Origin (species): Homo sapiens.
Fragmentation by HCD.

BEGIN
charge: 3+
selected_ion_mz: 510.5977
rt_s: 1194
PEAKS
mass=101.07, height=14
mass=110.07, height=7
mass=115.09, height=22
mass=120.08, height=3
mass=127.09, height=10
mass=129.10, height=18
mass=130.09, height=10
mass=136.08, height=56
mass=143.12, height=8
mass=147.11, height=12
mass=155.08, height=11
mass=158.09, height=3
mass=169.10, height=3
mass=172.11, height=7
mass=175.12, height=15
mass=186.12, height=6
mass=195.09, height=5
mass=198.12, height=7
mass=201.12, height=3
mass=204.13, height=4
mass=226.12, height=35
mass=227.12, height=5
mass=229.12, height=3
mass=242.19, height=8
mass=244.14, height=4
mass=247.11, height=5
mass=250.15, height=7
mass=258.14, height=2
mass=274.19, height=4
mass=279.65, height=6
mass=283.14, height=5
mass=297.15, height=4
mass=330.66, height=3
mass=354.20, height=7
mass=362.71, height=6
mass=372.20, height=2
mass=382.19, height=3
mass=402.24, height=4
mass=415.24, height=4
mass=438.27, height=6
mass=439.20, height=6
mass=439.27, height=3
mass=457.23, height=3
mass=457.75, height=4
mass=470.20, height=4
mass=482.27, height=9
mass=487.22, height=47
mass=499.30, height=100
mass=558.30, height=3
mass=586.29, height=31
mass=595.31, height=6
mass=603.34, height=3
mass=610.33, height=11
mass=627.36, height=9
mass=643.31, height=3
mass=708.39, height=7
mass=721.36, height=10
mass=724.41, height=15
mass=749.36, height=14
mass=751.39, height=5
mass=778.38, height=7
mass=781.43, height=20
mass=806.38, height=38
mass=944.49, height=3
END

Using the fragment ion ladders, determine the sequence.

Neutral mass 1528.771 Da (precursor m/z 510.5977, 3+).

In the y series, reading runs from the C-terminus and begins at water plus a proton (19.018):
y1 175.12: +156.10 = R
y2 274.19: +99.07 = V
y3 402.24: +128.05 = Q
y4 499.30: +97.06 = P
y5 627.36: +128.06 = Q
y6 724.41: +97.05 = P
y7 781.43: +57.02 = G
y8 944.49: +163.06 = Y
Intact peptide (MH+) less the final y ion: 585.29 = a gap (residues unknown)

Take a proton (1.007) as the start and read the b series from the N-terminus:
b2 244.14: +243.13 = perhaps D + K, or R + S (order unknown)
b3 372.20: +128.06 = Q
b4 487.22: +115.02 = D
b5 586.29: +99.07 = V
b6 749.36: +163.07 = Y
b7 806.38: +57.02 = G

Reading, N- to C-terminus: (243.13 Da)QDVYGPQPQVR (unresolved stretches are given as masses).

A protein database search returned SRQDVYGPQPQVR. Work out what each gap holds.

243.13 Da is SR, whose residues add up to 243.133.
Its calculated mass is 1528.775 Da, and the precursor gives 1528.771.

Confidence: almost certain
Peak labels: imm(Q) = 101.07; GP-CO internal = 127.09; imm(Y) = 136.08; GP internal = 155.08; y1-NH3 = 158.09; y1 = 175.12; PQ-CO internal = 198.12; PQ internal = 226.12; b2 = 244.14; y4++ = 250.15; y2 = 274.19; GPQ internal = 283.14; y6++ = 362.71; b3 = 372.20; y3 = 402.24; b4-NH3 = 470.20; y4-NH3 = 482.27; b4 = 487.22; y4 = 499.30; a5 = 558.30; b5 = 586.29; y5-NH3 = 610.33; y5 = 627.36; a6 = 721.36; y6 = 724.41; b6 = 749.36; a7 = 778.38; y7 = 781.43; b7 = 806.38; y8 = 944.49